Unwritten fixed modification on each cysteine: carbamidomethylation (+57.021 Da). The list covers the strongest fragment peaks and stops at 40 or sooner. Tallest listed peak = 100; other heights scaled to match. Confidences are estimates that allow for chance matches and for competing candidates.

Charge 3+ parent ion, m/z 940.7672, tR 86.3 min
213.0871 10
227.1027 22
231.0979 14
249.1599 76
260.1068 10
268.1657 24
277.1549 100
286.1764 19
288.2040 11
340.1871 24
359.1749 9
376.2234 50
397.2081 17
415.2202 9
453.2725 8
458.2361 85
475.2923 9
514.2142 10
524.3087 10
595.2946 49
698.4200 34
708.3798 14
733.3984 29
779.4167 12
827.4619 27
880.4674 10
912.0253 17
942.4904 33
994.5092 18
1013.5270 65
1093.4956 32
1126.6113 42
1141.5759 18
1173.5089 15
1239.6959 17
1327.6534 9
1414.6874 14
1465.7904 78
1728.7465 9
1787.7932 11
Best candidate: YIVVCPDSVDEESWFNTAIHPADR (99%)
Intensity explained: 52%; Bond coverage: 14 of 23; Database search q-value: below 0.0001; Protein: Esterase (MXAN_7021, Q1CWT9); Protein positions: 60-83; Neutral mass: 2819.280 Da; Residues whose order the peaks leave open: Y1-I2, P6-V9, D10-E12, P21-R24
Matched peaks: internal-PD at 213.0871; a2 at 249.1599; internal-VC at 260.1068; b2 at 277.1549; internal-VVC at 359.1749; b3 at 376.2234; y4 at 458.2361; b4 at 475.2923; internal-PDSVD at 514.2142; y5 at 595.2946; y6 at 708.3798; y7 at 779.4167; y8 at 880.4674; y9 at 994.5092; y19++ at 1093.4956; y10 at 1141.5759; y20++ at 1173.5089; y11 at 1327.6534; y12 at 1414.6874; y15 at 1787.7932
Another precursor seems to contribute: AITEPELLADEPALELR (2+, m/z 940.50): b3 at 286.1764; y2 at 288.2040; b4 at 415.2202; y6 at 698.4200; y7 at 827.4619; y8 at 942.4904; y9 at 1013.5270; y10 at 1126.6113; y11 at 1239.6959; y13 at 1465.7904

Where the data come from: The sample material stems from Myxococcus xanthus DK 1622. Recorded for this sample: strain: DK1622 derivative. Proteins were cut into peptides with trypsin. The instrument used was Q Exactive.